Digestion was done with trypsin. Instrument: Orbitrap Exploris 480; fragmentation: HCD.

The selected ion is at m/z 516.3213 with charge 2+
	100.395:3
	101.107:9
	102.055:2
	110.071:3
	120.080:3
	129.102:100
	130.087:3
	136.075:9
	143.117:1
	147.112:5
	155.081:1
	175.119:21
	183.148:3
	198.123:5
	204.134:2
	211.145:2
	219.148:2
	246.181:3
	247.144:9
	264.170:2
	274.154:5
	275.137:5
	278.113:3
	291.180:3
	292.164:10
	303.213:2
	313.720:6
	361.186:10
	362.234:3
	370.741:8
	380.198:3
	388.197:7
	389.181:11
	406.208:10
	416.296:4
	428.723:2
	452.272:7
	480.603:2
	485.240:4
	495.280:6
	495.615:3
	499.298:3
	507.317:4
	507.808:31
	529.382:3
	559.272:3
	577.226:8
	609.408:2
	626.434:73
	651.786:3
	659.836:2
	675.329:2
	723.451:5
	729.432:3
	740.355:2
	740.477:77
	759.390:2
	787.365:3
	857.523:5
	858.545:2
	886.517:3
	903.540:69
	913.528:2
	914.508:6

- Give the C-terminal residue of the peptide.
  Arginine (R)

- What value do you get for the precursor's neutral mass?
  1030.628 Da = 2 × (m/z − 1.00728).

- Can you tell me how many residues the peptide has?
  8 amino acid residues.

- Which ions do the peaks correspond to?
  [(175.119, "y1 +R"), (303.213, "y2 +K"), (416.296, "y3 +L"), (529.382, "y4 +I"), (626.434, "y5 +P"), (313.720, "y5^2+"), (740.477, "y6 +N"), (370.741, "y6^2+"), (903.540, "y7 +Y"), (452.272, "y7^2+"), (292.164, "b2 +KY"), (406.208, "b3 +N"), (729.432, "b6 +PIL"), (857.523, "b7 +K"), (609.408, "y5-NH3"), (723.451, "y6-NH3"), (886.517, "y7-NH3"), (274.154, "b2-H2O"), (275.137, "b2-NH3"), (388.197, "b3-H2O"), (389.181, "b3-NH3"), (101.107, "a1"), (264.170, "a2"), (507.317, "parent-H2O^2+"), (507.808, "parent-NH3^2+"), (183.148, "int. PI-CO"), (211.145, "int. PI"), (278.113, "int. YN"), (136.075, "immonium Y")]

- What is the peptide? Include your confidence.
  - KYNPILKR: 0.99

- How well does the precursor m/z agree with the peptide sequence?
  Theoretical m/z 516.3217; mass error -0.7 ppm.

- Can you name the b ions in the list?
  b2, b3, b6 and b7.